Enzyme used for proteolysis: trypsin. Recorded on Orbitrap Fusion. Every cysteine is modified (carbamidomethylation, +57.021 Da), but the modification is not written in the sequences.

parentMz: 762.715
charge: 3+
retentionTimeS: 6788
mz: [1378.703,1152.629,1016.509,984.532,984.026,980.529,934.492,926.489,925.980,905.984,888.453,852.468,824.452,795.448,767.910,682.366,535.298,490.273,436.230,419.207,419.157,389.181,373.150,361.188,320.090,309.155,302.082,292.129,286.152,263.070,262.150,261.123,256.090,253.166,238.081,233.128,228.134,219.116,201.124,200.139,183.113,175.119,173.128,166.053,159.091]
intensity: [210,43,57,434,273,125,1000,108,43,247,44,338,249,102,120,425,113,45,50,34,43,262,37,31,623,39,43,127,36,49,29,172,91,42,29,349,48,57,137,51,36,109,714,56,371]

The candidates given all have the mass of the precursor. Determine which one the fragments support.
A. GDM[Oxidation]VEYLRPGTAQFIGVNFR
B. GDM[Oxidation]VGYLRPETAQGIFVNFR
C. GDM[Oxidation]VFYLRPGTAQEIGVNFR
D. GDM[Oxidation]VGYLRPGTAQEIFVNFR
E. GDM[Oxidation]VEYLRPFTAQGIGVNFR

Option B: GDM[Oxidation]VGYLRPETAQGIFVNFR. Totals of matched b and y ions: 10 for A, 15 for B, 7 for C, 13 for D and 7 for E.

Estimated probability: 99%
Fragment matches: 175.119 [y1], 256.090 [b3-CH4SO], 263.070 [int. DM[Oxidation]], 302.082 [b3-H2O], 320.090 [b3], 361.188 [int. FVN], 419.157 [b4], 419.207 [y3-NH3], 436.230 [y3], 490.273 [int. GYLR], 535.298 [y4], 682.366 [y5], 767.910 [y13++], 795.448 [y6], 824.452 [y14++], 852.468 [y7], 905.984 [y15++], 925.980 [y16-NH3++], 934.492 [y16++], 980.529 [y8], 984.026 [y17++], 984.532 [y17++ isotope], 1378.703 [y12]